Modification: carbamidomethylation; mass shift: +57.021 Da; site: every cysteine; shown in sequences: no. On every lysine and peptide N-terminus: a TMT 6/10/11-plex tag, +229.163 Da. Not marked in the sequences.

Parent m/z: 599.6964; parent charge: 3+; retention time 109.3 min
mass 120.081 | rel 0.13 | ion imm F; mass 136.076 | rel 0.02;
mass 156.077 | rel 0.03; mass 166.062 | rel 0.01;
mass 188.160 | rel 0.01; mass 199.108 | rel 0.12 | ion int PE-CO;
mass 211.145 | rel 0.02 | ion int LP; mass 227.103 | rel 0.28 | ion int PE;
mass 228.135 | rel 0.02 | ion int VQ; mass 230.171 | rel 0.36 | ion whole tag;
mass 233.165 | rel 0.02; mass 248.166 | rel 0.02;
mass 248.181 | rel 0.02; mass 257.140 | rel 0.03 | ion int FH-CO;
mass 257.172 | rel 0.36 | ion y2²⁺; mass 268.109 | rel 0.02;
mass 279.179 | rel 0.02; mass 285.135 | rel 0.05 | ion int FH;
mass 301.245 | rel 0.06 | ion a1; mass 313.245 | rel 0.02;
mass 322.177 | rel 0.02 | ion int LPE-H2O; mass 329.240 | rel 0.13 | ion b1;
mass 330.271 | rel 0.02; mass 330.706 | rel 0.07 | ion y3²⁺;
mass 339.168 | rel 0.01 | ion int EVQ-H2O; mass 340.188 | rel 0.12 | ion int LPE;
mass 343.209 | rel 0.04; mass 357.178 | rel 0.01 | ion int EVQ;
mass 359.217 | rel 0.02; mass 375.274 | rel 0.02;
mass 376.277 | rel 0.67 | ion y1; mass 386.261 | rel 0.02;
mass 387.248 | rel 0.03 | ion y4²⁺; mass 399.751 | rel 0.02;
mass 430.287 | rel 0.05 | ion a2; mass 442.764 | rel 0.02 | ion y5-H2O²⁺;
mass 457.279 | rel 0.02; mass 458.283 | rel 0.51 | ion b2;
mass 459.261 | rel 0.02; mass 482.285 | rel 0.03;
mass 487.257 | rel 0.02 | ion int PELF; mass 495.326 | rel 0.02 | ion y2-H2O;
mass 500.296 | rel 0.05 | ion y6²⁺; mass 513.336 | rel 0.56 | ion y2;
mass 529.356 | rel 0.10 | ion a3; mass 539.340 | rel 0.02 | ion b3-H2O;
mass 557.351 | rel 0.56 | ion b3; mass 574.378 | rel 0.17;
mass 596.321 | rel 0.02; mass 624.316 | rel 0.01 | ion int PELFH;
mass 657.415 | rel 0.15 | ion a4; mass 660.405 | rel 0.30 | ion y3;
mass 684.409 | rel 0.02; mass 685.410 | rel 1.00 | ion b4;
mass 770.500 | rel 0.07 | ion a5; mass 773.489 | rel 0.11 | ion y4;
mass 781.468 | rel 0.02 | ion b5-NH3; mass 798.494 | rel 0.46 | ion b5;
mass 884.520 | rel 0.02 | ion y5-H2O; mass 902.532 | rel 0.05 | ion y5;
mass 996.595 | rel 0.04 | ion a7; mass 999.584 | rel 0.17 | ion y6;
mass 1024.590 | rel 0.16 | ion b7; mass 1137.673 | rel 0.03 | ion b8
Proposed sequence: VEVQLPELFHK 99%
Modifications: only the fixed ones
Molecular formula: C79[13C]8H139N17[15N]2O21
Monoisotopic mass: 1796.0602 Da
Share of listed intensity explained: 92%
Cleavages seen: 10 of 10
From protein: Voltage-gated potassium channel subunit beta-2 (Kcnab2, P62482)
Measured neutral mass: 1796.067 Da

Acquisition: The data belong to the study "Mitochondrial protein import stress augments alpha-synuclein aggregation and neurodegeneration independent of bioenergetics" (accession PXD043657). The origin of the sample is Mus musculus. Recorded for this sample: material: spinal cord, Triton X-100 insoluble fraction; extract: 0.5% Triton X-100 insoluble fraction. Proteins were cut into peptides with trypsin. Mass spectrometer: Orbitrap Fusion Lumos.